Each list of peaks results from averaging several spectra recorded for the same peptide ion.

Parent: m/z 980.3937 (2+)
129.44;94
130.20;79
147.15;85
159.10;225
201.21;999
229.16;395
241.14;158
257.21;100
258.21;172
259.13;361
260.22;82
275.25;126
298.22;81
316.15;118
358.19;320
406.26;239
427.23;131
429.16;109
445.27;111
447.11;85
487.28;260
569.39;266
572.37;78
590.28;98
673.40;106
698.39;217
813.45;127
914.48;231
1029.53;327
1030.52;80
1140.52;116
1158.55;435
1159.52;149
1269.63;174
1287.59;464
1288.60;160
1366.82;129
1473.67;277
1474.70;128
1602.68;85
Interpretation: DIEEWEEDTDEYMQK
Confidence: 0.99
Elemental formula: C83H118N18O35S
Monoisotopic mass: 1958.7728 Da
Matched intensity: 79%
Bonds covered: 13 of 14
Stretches of unproven order: D1-I2
Matched peaks: 201.21 a2; 1287.59 y10; 1158.55 y9; 229.16 b2; 1029.53 y8; 358.19 b3; 1473.67 y11; 569.39 y4; 487.28 b4; 406.26 y3; 914.48 y7; 159.10 imm W; 698.39 y5; 1269.63 y10-H2O; 258.21 y2-NH3; 1288.60 y10+i; 1159.52 y9+i; 1474.70 y11+i; 813.45 y6; 275.25 y2; 1140.52 y9-H2O; 673.40 b5; 257.21 y2-H2O; 147.15 y1; 1602.68 y12; 1030.52 y8+i

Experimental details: The sample is from Zea mays. Fragmentation: HCD. MS2 resolution: low (0.5 m/z tolerance).